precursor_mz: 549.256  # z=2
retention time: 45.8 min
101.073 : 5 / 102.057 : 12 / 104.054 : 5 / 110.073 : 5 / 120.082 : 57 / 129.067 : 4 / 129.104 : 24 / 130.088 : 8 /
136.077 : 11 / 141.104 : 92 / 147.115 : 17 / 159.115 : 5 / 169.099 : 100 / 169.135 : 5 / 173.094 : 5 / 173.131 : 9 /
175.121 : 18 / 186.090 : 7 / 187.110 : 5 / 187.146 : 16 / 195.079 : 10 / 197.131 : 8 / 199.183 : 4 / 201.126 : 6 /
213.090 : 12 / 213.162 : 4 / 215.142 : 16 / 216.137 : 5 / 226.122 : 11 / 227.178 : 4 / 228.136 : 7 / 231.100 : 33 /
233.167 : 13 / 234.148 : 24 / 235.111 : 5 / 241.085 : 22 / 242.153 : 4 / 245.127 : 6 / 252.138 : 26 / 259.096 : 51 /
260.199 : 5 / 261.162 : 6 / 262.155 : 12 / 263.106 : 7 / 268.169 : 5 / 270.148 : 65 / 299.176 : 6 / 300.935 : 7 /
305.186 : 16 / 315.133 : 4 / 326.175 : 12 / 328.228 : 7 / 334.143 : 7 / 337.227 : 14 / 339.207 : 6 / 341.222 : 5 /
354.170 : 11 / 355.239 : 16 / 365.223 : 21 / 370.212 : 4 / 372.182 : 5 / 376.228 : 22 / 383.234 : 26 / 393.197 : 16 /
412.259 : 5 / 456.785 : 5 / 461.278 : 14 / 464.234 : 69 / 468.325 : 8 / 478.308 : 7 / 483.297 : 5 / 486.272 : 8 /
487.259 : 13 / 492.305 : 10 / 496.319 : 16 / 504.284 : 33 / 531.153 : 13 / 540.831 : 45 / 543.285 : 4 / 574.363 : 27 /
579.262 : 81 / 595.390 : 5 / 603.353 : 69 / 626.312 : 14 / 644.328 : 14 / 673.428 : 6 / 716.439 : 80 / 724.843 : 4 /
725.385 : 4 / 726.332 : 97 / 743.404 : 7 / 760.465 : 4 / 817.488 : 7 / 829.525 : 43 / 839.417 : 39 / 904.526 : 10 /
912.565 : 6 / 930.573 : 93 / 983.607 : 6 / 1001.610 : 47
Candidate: EEIFDAMSR (99%)
Mods: none; Explained intensity: 28%; Bonds covered: 7 of 8; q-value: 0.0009
Peak assignments:
  175.121 y1 +R
  262.155 y2 +S
  393.197 y3 +M
  464.234 y4 +A
  579.262 y5 +D
  726.332 y6 +F
  839.417 y7 +I
  259.096 b2 +EE
  372.182 b3 +I
  245.127 y2-NH3
  241.085 b2-H2O
  354.170 b3-H2O
  102.057 a1
  231.100 a2
  334.143 internal FDA
  104.054 imm M
  120.082 imm F
Apparently also in the isolation window: KVDEATVSGSVLSNLK (3+), giving y1 147.115, y2 260.199, y4 461.278, b5 543.285, y5 574.363, b6 644.328, y6 673.428, b7 743.404, y7 760.465, y8 817.488, y9 904.526

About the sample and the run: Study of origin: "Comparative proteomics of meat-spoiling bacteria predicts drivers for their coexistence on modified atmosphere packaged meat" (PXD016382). Digestion was done with trypsin. Spectra were recorded on Q Exactive HF-X using HCD fragmentation.